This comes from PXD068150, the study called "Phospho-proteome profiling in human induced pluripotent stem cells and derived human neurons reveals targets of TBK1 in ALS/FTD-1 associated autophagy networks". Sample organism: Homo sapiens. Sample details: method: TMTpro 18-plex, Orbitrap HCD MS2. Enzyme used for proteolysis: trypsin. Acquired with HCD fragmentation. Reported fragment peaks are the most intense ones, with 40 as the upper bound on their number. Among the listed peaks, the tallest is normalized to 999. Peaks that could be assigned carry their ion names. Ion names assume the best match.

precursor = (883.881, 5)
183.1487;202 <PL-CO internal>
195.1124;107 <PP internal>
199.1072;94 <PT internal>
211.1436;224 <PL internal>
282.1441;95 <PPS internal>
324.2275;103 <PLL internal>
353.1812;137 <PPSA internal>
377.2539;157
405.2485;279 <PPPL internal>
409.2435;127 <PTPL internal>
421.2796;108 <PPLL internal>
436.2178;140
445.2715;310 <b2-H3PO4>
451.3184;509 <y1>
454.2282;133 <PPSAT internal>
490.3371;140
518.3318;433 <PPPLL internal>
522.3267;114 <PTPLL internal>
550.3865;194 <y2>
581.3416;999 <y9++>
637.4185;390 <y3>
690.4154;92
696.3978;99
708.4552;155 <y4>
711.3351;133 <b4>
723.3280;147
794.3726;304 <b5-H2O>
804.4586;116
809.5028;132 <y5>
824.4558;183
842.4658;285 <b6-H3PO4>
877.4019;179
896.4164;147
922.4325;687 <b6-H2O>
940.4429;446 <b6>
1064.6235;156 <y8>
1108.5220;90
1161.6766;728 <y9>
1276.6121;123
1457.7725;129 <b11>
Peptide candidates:
1. (tmtpro)-AS(ph)PATQPPPLLPPSATGPDATVGGPAPTPLLPPSATASVK(tmtpro): fairly confident, 90%
Chemical formula: C184[13C]14H323N44[15N]4O62P | Calculated monoisotopic mass: 4414.3686 Da | Cleavages seen: 10 of 39 | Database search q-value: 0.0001 | Protein: KH domain-containing, RNA-binding, signal transduction-associated protein 1 (KHDRBS1, Q07666) | Protein positions: 57-96 | Observed mass: 4414.369 Da | Order taken from the database: A1-A4, T5-Q6, P7-L11, P12-L31, P33-A35